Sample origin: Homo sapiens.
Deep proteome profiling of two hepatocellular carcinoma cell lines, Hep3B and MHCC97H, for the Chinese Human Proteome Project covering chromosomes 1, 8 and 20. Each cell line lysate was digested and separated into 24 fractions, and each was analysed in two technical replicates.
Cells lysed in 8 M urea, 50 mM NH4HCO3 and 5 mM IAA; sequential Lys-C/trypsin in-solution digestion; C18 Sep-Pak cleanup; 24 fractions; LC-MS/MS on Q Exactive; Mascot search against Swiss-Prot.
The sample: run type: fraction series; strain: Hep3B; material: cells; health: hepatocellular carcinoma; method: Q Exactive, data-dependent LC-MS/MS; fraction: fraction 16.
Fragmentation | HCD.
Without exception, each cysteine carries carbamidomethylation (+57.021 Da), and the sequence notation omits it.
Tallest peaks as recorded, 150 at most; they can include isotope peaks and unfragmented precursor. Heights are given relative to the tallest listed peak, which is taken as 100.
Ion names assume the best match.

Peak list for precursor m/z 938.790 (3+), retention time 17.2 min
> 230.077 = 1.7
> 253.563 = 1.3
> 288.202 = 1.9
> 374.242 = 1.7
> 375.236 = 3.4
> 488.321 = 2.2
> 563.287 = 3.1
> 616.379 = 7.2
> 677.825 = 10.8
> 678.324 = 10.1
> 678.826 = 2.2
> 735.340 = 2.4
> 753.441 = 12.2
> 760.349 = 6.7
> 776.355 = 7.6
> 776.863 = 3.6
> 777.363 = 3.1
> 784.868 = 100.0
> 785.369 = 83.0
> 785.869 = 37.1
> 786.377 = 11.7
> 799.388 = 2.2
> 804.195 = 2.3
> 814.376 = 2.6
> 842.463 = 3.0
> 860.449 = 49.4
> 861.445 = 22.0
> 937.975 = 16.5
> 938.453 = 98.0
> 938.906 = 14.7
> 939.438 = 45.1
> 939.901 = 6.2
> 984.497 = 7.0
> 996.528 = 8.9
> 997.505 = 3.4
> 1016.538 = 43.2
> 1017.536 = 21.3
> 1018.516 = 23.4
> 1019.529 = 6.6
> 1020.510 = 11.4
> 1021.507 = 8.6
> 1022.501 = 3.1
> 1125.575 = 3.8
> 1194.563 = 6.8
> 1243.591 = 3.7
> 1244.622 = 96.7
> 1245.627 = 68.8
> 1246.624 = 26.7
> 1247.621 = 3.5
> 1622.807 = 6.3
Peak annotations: 288.20 (y2 +LR), 375.24 (y3 +S), 488.32 (y4 +L), 616.38 (y5 +Q), 753.44 (y6 +H), 996.53 (y8 +NE), 1125.58 (y9 +E), 563.29 (y9^2), 677.83 (y11^2 +ND), 735.34 (y12^2 +D), 784.87 (y13^2 +V), 776.36 (y13-NH3^2), 678.32 (y11^2+i), 678.83 (y11^2+2i), 776.86 (y13-NH3^2+i), 777.36 (y13-NH3^2+2i), 785.37 (y13^2+i), 785.87 (y13^2+2i), 786.38 (y13^2+3i)
Sequence: LKADKDYHFKVDNDENEHQLSLR 0.90
Elemental formula: C122H188N36O41; Calculated monoisotopic mass: 2813.3733 Da; Intensity explained: 34%; Protein match: Nucleophosmin (NPM1, P06748); Species: Homo sapiens; Neutral mass: 2813.348 Da